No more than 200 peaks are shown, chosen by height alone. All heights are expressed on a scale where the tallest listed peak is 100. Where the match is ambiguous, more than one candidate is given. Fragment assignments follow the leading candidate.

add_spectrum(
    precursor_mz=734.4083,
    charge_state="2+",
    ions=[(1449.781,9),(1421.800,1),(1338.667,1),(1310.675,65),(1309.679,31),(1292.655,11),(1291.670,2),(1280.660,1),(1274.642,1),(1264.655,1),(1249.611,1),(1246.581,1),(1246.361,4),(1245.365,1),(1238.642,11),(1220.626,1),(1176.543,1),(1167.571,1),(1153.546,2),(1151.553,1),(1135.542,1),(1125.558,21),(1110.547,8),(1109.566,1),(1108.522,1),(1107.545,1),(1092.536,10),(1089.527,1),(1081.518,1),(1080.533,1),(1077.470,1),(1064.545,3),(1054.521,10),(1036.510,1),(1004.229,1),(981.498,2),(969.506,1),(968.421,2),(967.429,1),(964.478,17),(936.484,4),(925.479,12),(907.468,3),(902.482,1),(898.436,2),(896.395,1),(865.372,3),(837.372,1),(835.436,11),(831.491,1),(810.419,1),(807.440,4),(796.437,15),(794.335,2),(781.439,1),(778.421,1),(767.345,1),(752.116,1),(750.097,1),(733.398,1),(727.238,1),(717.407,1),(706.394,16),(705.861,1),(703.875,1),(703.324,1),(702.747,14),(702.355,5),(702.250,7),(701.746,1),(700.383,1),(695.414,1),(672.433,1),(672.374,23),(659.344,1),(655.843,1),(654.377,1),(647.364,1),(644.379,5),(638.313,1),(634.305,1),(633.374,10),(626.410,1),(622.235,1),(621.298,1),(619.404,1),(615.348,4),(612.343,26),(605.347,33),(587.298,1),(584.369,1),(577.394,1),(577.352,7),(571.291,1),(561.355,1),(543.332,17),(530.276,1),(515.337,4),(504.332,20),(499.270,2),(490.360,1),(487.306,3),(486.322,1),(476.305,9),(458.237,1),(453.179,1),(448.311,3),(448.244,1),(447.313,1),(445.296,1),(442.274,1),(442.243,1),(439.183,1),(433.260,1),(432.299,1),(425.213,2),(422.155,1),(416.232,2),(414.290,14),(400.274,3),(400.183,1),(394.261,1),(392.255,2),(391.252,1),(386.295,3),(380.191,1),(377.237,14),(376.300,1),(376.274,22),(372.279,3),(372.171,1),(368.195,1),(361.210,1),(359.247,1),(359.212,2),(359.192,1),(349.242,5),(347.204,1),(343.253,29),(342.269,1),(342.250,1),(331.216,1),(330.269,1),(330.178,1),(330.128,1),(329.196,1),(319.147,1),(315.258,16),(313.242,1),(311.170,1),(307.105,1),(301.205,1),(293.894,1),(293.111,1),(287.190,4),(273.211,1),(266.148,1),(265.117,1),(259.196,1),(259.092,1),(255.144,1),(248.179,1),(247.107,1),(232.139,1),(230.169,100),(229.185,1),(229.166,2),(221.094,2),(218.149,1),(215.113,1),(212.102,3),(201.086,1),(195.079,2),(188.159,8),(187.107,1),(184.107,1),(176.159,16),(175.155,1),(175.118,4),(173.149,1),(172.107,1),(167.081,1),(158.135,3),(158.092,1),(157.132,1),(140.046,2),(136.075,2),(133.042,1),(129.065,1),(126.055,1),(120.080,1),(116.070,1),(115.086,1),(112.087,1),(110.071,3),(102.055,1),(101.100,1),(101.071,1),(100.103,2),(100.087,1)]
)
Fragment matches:
- 376.274: y1
- 504.332: y2
- 633.374: y3
- 796.437: y4
- 925.479: y5
- 1054.521: y6
- 1125.558: y7
- 343.253: b1
- 414.290: b2
- 543.332: b3
- 672.374: b4
- 835.436: b5
- 964.478: b6
- 1092.536: b7
- 359.247: y1-17
- 486.322: y2-18
- 487.306: y2-17
- 778.421: y4-18
- 907.468: y5-18
- 1036.510: y6-18
- 1107.545: y7-18
- 1108.522: y7-17
- 315.258: a1
- 386.295: a2
- 515.337: a3
- 644.379: a4
- 807.440: a5
- 936.484: a6
- 1064.545: a7
- 330.128: internal AEE
- 422.155: internal EEY
- 101.071: immonium Q
- 102.055: immonium E
- 136.075: immonium Y
- 230.169: tag ion
First choice: [TMT6plex]-LAEEYEQK[TMT6plex] (prob. 99%)
Modifications: a TMT 6/10/11-plex tag on the N-terminus and a TMT 6/10/11-plex tag on K8
Chemical formula: C60[13C]8H108N12[15N]2O21
Theoretical neutral mass: 1466.8023 Da
Matched intensity: 46%
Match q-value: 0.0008
From protein: NUDE domain-containing protein (NEMVEDRAFT_v1g126362, A7SPT5)
Protein positions: 24-31
Observed mass: 1466.802 Da
Order not shown by the fragments: none

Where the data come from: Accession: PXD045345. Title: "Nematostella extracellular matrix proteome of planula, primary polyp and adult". Source organism: Nematostella vectensis. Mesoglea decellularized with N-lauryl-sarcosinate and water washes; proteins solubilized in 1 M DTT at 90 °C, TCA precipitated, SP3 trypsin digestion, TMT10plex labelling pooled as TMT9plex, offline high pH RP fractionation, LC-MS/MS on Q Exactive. Recorded for this sample: material: decellularized mesoglea (extracellular matrix). The proteins had been digested by trypsin. The measurements were made on Q Exactive.